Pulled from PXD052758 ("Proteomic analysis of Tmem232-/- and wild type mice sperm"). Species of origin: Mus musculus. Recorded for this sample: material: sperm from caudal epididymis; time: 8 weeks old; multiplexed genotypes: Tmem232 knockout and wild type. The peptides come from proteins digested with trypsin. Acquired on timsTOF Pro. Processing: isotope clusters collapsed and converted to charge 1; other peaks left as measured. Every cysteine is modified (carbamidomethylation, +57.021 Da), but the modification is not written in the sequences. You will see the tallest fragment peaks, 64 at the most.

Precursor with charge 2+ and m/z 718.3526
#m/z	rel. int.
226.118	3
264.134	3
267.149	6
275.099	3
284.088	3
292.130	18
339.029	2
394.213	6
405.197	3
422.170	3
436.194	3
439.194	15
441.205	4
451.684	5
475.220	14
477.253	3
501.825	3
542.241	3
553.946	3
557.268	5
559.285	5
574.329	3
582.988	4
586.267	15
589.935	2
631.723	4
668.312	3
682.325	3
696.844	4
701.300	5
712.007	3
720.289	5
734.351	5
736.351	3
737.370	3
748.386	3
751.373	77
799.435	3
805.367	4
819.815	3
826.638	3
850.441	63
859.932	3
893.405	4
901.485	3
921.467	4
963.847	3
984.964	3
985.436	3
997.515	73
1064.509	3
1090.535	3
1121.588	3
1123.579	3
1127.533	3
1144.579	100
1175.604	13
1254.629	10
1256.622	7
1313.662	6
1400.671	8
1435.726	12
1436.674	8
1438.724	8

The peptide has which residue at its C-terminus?
That is arginine (R).

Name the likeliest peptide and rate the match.
YQFFVYLQGDR - 0.99

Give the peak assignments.
y4 (475.220), y6 (751.373), y7 (850.441), y8 (997.515), y9 (1144.579), b2 (292.130), b3 (439.194), b4 (586.267), y6-NH3 (734.351), y10-H2O (1254.629), b2-NH3 (275.099), b3-NH3 (422.170), b5-NH3 (668.312), a2 (264.134), internal FFV (394.213)

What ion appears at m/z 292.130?
mz=292.130; ion=b2; description=the first 2 residues (YQ), charge 1+

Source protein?
Phosphatidylethanolamine-binding protein 4 (Pebp4, Q9D9G2), residues 172 to 182.